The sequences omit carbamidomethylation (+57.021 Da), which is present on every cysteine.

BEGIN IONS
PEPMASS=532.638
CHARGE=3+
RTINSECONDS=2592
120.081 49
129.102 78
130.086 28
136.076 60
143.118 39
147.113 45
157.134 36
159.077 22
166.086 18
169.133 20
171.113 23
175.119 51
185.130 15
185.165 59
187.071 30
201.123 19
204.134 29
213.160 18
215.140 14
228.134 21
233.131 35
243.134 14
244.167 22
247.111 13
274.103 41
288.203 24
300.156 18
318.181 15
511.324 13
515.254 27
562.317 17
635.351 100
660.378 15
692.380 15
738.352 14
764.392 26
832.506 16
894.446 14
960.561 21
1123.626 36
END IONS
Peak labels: 129.102 y(1)-H2O; 130.086 y(1)-NH3; 136.076 Imm-Y; 147.113 y(1); 185.165 a(2); 204.134 y(2); 213.160 b(2); 562.317 y(9)^2; 660.378 y(11)-CH4SO^2; 692.380 y(11)^2; 832.506 y(7); 960.561 y(8); 1123.626 y(9)
Candidate peptides:
1. IVM[+15.9949]IYQYRPVIGK: 0.99
Chemical formula: C75H122N18O18S | Calculated mass: 1594.8905 Da | Share of listed intensity explained: 37% | Bonds covered: 6 of 12 | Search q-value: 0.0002 | Measured neutral mass: 1594.892 Da

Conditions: Recorded for this sample: organism: Metallosphaera javensis and Candidatus Micrarchaeota ARM-1; material: whole cells; treatment: co-culture with symbiont ARM-1. Peptides were generated by digestion with trypsin. Recorded with HCD fragmentation (instrument: Orbitrap Exploris 480).